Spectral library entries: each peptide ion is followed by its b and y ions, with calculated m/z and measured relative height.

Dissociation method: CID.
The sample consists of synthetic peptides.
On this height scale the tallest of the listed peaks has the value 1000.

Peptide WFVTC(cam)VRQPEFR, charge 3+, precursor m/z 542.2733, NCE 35
175.1190 -- 20 y1+
274.6450 -- 20 y4++
322.1874 -- 50 y2+
334.1550 -- 120 b2+
416.7249 -- 110 y6++
433.2234 -- 30 b3+
451.2299 -- 30 y3+
466.2591 -- 100 y7++
475.2393 -- 20 b7++
534.2711 -- 50 b4+
546.2744 -- 20 y8++
548.2827 -- 60 y4+
587.7949 -- 20 b9++
596.7982 -- 190 y9++
646.3324 -- 1000 y10++
652.3162 -- 20 b10++
676.3413 -- 30 y5+
719.8666 -- 260 y11++

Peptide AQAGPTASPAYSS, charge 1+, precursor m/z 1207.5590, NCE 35
524.2351 -- 350 y5+
597.2991 -- 130 b7+
611.2672 -- 230 y6+
684.3311 -- 670 b8+
781.3839 -- 20 b9+
852.4210 -- 260 b10+
880.4047 -- 490 y9+
937.4261 -- 1000 y10+
1008.4633 -- 860 y11+
1015.4843 -- 980 b11+
1102.5164 -- 810 b12+
1136.5219 -- 50 y12+

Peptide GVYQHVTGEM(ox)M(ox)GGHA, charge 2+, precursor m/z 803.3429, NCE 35
488.1922 -- 53 y5+
579.7369 -- 211 y11++
585.2780 -- 316 b5+
635.2276 -- 316 y6+
643.7662 -- 105 y12++
684.3464 -- 1000 b6+
725.2979 -- 368 y13++
758.8190 -- 579 b14++
764.2702 -- 105 y7+
774.8322 -- 53 y14++
785.3940 -- 1000 b7+
821.2916 -- 421 y8+
842.4155 -- 105 b8+
922.3394 -- 895 y9+
971.4581 -- 211 b9+
1021.4077 -- 421 y10+
1118.4935 -- 105 b10+
1158.4667 -- 368 y11+
1379.5719 -- 105 b13+

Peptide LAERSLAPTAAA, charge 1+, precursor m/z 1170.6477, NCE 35
430.2296 -- 90 y5+
470.2722 -- 100 b4+
501.2667 -- 40 y6+
557.3042 -- 90 b5+
670.3882 -- 100 b6+
741.4254 -- 240 b7+
857.4839 -- 1000 y9+
939.5258 -- 80 b9+
986.5266 -- 90 y10+
1010.5629 -- 140 b10+
1057.5636 -- 90 y11+
1081.6000 -- 350 b11+